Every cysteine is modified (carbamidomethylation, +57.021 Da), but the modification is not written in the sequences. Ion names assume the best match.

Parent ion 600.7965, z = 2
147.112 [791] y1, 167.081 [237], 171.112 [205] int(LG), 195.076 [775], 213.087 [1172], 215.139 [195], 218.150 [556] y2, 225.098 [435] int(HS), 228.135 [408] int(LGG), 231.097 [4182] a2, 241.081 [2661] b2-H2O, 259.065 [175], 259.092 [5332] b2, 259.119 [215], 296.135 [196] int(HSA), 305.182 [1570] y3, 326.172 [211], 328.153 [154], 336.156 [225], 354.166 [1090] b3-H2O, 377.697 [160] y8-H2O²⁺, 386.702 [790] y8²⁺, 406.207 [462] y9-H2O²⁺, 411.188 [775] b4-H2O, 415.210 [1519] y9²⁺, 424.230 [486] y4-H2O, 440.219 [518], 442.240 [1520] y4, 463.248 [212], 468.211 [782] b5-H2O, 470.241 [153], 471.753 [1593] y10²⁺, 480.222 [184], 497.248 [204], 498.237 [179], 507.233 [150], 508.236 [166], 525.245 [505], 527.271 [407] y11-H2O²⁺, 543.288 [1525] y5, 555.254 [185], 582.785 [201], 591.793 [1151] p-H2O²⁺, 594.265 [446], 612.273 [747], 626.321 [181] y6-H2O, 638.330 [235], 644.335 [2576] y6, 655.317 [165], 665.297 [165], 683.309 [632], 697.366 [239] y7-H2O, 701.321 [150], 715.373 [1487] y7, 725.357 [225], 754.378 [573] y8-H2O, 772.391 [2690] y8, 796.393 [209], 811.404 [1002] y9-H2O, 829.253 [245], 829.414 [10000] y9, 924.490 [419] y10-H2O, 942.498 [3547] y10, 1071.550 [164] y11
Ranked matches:
* EELGGATTHSAK, 99%
Backbone bonds with an ion: 11 of 11 | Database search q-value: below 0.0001

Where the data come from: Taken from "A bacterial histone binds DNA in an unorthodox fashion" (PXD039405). enzyme=trypsin. Fragmentation technique: HCD.